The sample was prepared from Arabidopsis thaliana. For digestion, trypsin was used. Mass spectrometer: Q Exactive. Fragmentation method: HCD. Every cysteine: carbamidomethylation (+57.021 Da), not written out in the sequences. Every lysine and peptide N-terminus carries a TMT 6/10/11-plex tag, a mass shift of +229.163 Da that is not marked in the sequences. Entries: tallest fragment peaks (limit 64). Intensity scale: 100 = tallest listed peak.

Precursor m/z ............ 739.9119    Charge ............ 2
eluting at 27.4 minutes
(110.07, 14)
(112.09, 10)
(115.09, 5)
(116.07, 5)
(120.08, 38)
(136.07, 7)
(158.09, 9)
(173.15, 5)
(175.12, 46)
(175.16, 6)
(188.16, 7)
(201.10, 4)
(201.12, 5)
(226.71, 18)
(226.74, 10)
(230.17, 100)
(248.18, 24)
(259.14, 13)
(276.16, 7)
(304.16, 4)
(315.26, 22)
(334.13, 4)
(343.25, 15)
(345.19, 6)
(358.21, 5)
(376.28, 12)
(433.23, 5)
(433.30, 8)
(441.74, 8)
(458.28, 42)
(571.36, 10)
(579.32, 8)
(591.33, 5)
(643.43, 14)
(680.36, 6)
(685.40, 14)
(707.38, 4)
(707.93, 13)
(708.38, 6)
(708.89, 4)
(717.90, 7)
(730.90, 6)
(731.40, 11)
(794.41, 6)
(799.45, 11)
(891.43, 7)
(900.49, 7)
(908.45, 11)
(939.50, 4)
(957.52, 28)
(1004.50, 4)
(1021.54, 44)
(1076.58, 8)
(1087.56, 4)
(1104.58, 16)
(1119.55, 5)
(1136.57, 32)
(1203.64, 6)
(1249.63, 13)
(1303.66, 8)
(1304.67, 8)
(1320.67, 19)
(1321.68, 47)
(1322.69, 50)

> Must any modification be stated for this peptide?
The answer is no.

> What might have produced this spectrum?
#1 IDLNNTGFVTR (high)

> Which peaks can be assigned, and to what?
| m/z | ion |
|---|---|
| 112.09 | Imm-R-NH3 |
| 120.08 | Imm-F |
| 158.09 | y1-NH3+ |
| 175.12 | y1+ |
| 201.12 | internal VT |
| 230.17 | whole tag |
| 259.14 | y2-NH3+ |
| 276.16 | y2+ |
| 304.16 | internal GFV |
| 315.26 | a1+ |
| 343.25 | b1+ |
| 358.21 | y3-NH3+ |
| 458.28 | b2+ |
| 571.36 | b3+ |
| 579.32 | y5+ |
| 680.36 | y6+ |
| 685.40 | b4+ |
| 730.90 | prec-H2O++ |
| 731.40 | prec-NH3++ |
| 794.41 | y7+ |
| 799.45 | b5+ |
| 891.43 | y8-NH3+ |
| 900.49 | b6+ |
| 908.45 | y8+ |
| 939.50 | b7-H2O+ |
| 957.52 | b7+ |
| 1004.50 | y9-NH3+ |
| 1021.54 | y9+ |
| 1076.58 | a8+ |
| 1087.56 | b8-NH3+ |
| 1104.58 | b8+ |
| 1136.57 | y10+ |
| 1203.64 | b9+ |

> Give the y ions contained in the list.
y1, y2, y5, y6, y7, y8, y9 and y10.

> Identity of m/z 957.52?
m/z 957.52: b7+, the first 7 residues (IDLNNTG), charge 1+.

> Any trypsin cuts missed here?
The peptide contains none.